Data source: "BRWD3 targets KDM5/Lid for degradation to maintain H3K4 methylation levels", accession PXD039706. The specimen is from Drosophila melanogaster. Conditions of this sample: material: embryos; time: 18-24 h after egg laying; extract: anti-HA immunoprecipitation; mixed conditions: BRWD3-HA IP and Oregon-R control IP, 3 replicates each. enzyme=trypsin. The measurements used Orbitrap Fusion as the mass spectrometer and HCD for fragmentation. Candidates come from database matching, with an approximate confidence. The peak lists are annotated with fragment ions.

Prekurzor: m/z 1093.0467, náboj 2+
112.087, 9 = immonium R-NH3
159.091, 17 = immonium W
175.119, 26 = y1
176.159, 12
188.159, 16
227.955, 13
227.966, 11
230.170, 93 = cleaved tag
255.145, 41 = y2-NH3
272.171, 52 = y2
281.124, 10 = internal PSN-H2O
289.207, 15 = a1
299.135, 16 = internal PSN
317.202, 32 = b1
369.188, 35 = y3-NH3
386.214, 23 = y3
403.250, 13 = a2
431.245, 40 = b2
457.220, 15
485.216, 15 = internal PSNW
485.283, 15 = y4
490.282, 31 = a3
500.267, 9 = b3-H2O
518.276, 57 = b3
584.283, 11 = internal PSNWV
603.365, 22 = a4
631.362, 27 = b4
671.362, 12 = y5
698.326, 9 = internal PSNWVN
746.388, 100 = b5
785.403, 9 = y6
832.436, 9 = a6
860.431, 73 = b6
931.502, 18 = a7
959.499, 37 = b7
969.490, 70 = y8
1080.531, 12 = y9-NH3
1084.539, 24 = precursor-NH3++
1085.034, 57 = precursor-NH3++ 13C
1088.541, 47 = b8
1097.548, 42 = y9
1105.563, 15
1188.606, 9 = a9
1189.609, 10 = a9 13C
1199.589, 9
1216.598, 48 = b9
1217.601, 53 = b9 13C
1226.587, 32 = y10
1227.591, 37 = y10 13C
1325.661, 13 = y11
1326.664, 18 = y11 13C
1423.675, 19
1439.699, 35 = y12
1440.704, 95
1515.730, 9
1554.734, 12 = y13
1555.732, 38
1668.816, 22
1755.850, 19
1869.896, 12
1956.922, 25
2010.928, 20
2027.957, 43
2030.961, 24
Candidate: [TMT6plex]-SNSLDNVEQPSNWVNPR 99%
Modifications: a TMT 6/10/11-plex tag on the N-terminus
Elemental formula: C90[13C]4H146N27[15N]O32
Calculated monoisotopic mass: 2184.0762 Da
Precursor mass error: +1.2 ppm
Matched intensity: 77%
Measured neutral mass: 2184.079 Da
Residues whose order the peaks leave open: P10-S11